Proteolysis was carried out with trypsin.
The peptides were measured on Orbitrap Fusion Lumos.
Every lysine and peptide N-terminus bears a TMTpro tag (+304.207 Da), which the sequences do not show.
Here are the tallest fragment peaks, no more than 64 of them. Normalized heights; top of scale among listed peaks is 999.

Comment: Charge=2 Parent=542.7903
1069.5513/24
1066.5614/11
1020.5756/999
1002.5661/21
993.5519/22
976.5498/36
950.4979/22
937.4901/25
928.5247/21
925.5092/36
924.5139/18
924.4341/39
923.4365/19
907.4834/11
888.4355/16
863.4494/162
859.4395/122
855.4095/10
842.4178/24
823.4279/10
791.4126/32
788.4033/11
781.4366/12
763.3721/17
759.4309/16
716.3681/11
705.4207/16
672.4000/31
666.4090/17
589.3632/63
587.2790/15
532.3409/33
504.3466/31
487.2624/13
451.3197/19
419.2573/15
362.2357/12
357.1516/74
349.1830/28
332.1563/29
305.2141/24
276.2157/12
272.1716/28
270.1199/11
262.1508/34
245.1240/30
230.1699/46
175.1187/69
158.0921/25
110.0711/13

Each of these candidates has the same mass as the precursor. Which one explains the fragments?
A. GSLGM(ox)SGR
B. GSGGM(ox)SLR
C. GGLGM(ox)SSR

Candidate C, GGLGM(ox)SSR. The counts of b and y ions that match are 2 for A, 2 for B and 8 for C.

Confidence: confident
Explained peaks: 158.09 y1-NH3, 175.12 y1, 245.12 y2-NH3, 262.15 y2, 305.21 tag ion, 332.16 y3-NH3, 349.18 y3, 362.24 b1, 419.26 b2, 504.35 a3, 532.34 b3, 589.36 b4, 672.40 b5-CH4SO, 759.43 b6-CH4SO, 823.43 b6